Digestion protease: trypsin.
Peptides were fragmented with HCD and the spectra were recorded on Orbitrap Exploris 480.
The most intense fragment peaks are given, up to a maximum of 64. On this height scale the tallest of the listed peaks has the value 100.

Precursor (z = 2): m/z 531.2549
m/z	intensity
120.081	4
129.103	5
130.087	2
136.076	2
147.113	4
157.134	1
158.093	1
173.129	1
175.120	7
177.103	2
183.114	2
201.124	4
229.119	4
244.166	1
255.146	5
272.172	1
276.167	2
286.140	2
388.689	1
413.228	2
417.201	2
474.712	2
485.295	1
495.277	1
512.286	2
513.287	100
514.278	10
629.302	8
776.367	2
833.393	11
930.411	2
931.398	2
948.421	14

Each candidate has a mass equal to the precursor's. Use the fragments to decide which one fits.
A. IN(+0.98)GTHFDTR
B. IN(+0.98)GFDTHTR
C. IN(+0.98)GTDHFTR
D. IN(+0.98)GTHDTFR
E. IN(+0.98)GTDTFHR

B, i.e. IN(+0.98)GFDTHTR.

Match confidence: very strong, 99%
Fragment matches:
Imm-F	120.081
y1-NH3	158.093
y1	175.120
a2	201.124
b2	229.119
y2	276.167
b3	286.140
y6 2+	388.689
y3	413.228
y7 2+	417.201
y8 2+	474.712
y4	514.278
y5	629.302
y6	776.367
y7	833.393
y8-H2O	930.411
y8-NH3	931.398
y8	948.421